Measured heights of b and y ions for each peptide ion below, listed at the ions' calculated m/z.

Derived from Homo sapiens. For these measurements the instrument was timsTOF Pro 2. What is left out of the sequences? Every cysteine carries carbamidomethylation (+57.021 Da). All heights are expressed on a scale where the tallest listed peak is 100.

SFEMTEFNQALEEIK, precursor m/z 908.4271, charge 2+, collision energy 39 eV
235.108	7 <b2>
364.150	100 <b3>
389.239	55 <y3>
495.191	26 <b4>
518.282	53 <y4>
596.238	38 <b5>
631.366	80 <y5>
702.403	46 <y6>
725.281	50 <b6>
830.462	48 <y7>
872.349	45 <b7>
944.505	37 <y8>
986.392	8 <b8>
1091.573	40 <y9>
1114.451	24 <b9>
1220.616	33 <y10>
1298.572	28 <b11>
1321.663	27 <y11>
1452.704	36 <y12>
1556.657	51 <b13>
1581.746	38 <y13>

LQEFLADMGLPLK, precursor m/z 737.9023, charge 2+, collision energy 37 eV
242.150	100 <b2>
357.250	60 <y3>
371.193	55 <b3>
470.334	29 <y4>
518.261	48 <b4>
527.355	49 <y5>
631.345	37 <b5>
658.396	47 <y6>
773.423	34 <y7>
844.460	99 <y8>
948.450	14 <b8>
957.544	37 <y9>
1005.471	25 <b9>
1104.612	53 <y10>
1233.655	36 <y11>

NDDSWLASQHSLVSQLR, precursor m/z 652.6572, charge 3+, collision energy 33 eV
288.203	52 <y2>
345.104	30 <b3>
432.136	38 <b4>
470.272	53 <y8²⁺>
577.817	61 <y10²⁺>
602.362	96 <y5>
613.336	30 <y11²⁺>
669.878	58 <y12²⁺>
762.918	33 <y13²⁺>
802.478	36 <y7>
806.434	50 <y14²⁺>
863.947	100 <y15²⁺>
939.537	41 <y8>
1067.596	44 <y9>
1154.628	53 <y10>
1225.665	30 <y11>

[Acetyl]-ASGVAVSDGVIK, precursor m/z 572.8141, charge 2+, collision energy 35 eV
201.087	6 <b2>
258.108	22 <b3>
260.197	16 <y2>
357.177	22 <b4>
359.265	3 <y3>
416.287	23 <y4>
428.214	22 <b5>
527.282	3 <b6>
531.314	15 <y5>
614.314	2 <b7>
618.346	57 <y6>
717.414	33 <y7>
729.341	4 <b8>
786.363	3 <b9>
788.451	100 <y8>
887.520	12 <y9>
944.541	8 <y10>
1031.573	9 <y11>

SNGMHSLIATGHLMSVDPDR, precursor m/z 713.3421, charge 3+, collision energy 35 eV
259.104	66 <b3>
387.199	85 <y3>
390.144	45 <b4>
420.705	50 <b8²⁺>
502.226	45 <y4>
527.203	26 <b5>
535.258	46 <y9²⁺>
563.769	90 <y10²⁺>
601.294	29 <y5>
603.788	100 <b12²⁺>
614.235	49 <b6>
649.812	60 <y12²⁺>
660.330	58 <b13²⁺>
688.326	44 <y6>
706.354	56 <y13²⁺>
725.850	70 <b14²⁺>
727.319	37 <b7>
762.896	70 <y14²⁺>
769.366	66 <b15²⁺>
806.412	55 <y15²⁺>
819.367	95 <y7>
840.403	48 <b8>
874.941	49 <y16²⁺>
876.414	56 <b17²⁺>
911.440	47 <b9>
932.451	76 <y8>
968.972	62 <y18²⁺>
1012.488	54 <b10>
1069.510	23 <y9>
1206.568	35 <b12>
1227.579	8 <y11>
1411.700	17 <y13>

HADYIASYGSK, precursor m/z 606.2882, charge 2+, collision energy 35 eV
209.103	39 <b2>
234.145	25 <y2>
291.166	89 <y3>
324.130	67 <b3>
454.230	83 <y4>
487.194	100 <b4>
541.262	45 <y5>
600.278	53 <b5>
612.299	60 <y6>
671.315	23 <b6>
725.383	16 <y7>
758.347	43 <b7>
888.446	37 <y8>
921.410	18 <b8>
978.432	21 <b9>
1003.473	67 <y9>
1065.464	4 <b10>
1074.510	28 <y10>